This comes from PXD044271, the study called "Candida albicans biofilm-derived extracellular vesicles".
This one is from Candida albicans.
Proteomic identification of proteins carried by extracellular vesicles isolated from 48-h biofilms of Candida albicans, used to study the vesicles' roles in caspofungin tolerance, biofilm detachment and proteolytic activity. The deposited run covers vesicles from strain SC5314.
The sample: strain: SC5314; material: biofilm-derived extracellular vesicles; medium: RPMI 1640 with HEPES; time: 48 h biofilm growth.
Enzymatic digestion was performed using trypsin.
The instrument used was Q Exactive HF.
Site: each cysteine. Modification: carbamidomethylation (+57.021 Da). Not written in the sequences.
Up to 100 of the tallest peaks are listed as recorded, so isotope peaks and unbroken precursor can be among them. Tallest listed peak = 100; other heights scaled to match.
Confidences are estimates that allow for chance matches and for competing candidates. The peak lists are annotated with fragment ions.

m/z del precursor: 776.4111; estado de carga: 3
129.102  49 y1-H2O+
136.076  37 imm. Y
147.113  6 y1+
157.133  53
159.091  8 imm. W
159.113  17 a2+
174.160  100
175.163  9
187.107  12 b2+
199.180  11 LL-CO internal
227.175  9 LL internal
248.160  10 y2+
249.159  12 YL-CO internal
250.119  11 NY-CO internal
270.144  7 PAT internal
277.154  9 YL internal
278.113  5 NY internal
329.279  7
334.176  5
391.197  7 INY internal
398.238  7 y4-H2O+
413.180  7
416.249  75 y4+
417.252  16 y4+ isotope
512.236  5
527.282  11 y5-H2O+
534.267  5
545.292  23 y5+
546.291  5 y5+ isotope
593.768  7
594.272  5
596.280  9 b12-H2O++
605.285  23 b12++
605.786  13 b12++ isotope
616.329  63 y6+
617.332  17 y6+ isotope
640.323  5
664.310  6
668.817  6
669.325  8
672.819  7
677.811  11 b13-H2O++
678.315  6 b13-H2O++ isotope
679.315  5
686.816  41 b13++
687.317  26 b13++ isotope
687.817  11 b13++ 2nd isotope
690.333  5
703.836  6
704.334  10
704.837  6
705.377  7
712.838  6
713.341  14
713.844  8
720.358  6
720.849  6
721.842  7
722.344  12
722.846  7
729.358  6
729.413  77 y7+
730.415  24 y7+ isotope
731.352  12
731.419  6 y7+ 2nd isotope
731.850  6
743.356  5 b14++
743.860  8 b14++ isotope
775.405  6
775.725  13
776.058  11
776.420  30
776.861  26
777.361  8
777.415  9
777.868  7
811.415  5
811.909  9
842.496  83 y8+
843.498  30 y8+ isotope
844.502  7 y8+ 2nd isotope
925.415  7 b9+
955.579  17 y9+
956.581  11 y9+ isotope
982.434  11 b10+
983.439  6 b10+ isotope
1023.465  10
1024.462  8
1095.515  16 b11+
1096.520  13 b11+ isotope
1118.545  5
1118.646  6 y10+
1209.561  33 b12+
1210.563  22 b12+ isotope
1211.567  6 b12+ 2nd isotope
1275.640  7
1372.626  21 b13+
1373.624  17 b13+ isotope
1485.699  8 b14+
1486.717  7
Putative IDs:
#1 SVSAWHEGAGINYLLIAEPATK (probable)
Modified residues: none; Precursor error: +6.8 ppm; Share of listed intensity explained: 66%